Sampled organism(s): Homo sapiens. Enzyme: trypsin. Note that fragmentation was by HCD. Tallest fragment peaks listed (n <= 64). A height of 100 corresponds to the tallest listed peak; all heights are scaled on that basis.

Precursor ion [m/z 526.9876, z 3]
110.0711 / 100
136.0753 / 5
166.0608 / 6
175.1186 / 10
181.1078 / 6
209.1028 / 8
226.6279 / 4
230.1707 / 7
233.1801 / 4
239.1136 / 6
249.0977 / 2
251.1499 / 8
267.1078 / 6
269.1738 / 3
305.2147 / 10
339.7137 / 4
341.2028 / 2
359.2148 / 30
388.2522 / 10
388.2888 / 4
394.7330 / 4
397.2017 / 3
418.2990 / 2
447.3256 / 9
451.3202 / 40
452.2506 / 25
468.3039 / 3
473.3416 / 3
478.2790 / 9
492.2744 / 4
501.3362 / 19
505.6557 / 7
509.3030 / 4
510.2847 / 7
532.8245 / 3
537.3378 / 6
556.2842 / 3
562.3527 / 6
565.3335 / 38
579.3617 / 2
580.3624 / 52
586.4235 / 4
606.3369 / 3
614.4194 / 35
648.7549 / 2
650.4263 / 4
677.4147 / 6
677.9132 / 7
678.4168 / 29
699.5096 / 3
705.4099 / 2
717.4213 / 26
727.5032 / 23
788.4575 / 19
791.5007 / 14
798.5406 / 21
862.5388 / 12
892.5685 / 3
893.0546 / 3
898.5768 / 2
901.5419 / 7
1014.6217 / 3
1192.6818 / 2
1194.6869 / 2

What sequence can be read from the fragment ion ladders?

Precursor: m/z 526.9876; charge: 3+; neutral mass: 1577.941 Da.

y series read C-terminus first; origin at water plus a proton (19.018):
y1 451.3202: +432.3024 = K(+304.21)
y2 580.3624: +129.0422 = E
y3 717.4213: +137.0589 = H
y4 788.4575: +71.0362 = A
y5 901.5419: +113.0844 = L/I
y6 1014.6217: +113.0798 = L/I
Subtracting the last y ion from MH+: 564.33 = maybe L/I + M(+15.99), or P + Y, after taking off the terminal +304.21; order not shown

In the b series, reading runs from the N-terminus and begins at a proton (1.007):
b1 452.2506: +451.2433 = M(+15.99) with the terminal +304.21
b2 565.3335: +113.0829 = L/I
b3 678.4168: +113.0833 = L/I
b4 791.5007: +113.0839 = L/I
b5 862.5388: +71.0381 = A
Taking water and the last b ion from MH+ leaves 698.40 = a gap that this step does not resolve

The matching sequence is (+304.21)-M(+15.99)ILLAHEK(+304.21), which has a calculated mass of 1577.946 Da. The ladders do not distinguish L from I.

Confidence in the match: very high
Peak identities:
| m/z | ion |
|---|---|
| 110.0711 | imm H |
| 181.1078 | int AH-28 |
| 209.1028 | int AH |
| 239.1136 | int HE-28 |
| 249.0977 | int HE-18 |
| 267.1078 | int HE |
| 305.2147 | intact tag |
| 359.2148 | y3^2+ |
| 394.7330 | y4^2+ |
| 451.3202 | y1 |
| 452.2506 | b1 |
| 501.3362 | b2-64 |
| 505.6557 | parent-64^3+ |
| 537.3378 | a2 |
| 562.3527 | y2-18 |
| 565.3335 | b2 |
| 580.3624 | y2 |
| 614.4194 | b3-64 |
| 650.4263 | a3 |
| 678.4168 | b3 |
| 717.4213 | y3 |
| 727.5032 | b4-64 |
| 788.4575 | y4 |
| 791.5007 | b4 |
| 798.5406 | b5-64 |
| 862.5388 | b5 |
| 901.5419 | y5 |
| 1014.6217 | y6 |